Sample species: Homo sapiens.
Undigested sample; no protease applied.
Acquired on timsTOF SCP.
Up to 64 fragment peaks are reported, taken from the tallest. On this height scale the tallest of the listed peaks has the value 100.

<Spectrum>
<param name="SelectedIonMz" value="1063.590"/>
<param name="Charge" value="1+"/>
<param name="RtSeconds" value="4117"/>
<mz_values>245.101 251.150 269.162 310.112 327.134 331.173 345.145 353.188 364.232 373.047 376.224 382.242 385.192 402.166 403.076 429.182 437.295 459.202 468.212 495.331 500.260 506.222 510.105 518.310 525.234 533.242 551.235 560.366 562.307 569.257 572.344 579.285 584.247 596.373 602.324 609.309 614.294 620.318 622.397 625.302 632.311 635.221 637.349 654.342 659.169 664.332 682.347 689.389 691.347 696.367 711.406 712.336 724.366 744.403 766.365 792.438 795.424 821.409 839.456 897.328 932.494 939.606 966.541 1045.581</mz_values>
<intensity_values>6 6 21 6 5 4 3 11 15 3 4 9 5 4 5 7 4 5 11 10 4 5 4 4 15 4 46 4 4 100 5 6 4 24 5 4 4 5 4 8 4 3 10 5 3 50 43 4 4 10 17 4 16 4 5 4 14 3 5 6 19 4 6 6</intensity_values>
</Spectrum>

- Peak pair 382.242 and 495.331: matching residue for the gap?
  Here the gap is 113.089, a match for leucine or isoleucine (L/I) with its residue mass of 113.084.

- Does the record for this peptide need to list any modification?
  Yes, this peptide has cyclisation to pyroglutamate on the N-terminus.

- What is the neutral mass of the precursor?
  (m/z − 1.00728) × 1 = 1062.583 Da.

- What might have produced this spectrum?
  - [-17.0265]-QLQDTLIHL, near certain, 99%

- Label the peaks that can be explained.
  251.150  y2-H2O+
269.162  y2+
327.134  internal QDT-H2O
345.145  internal QDT
353.188  b3+
364.232  y3-H2O+
382.242  y3+
468.212  b4+
495.331  y4+
551.235  b5-H2O+
569.257  b5+
596.373  y5+
654.342  a6+
664.332  b6-H2O+
682.347  b6+
711.406  y6+
795.424  b7+
839.456  y7+
932.494  b8+
1045.581  p-H2O+

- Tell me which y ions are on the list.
  y2, y3, y4, y5, y6 and y7.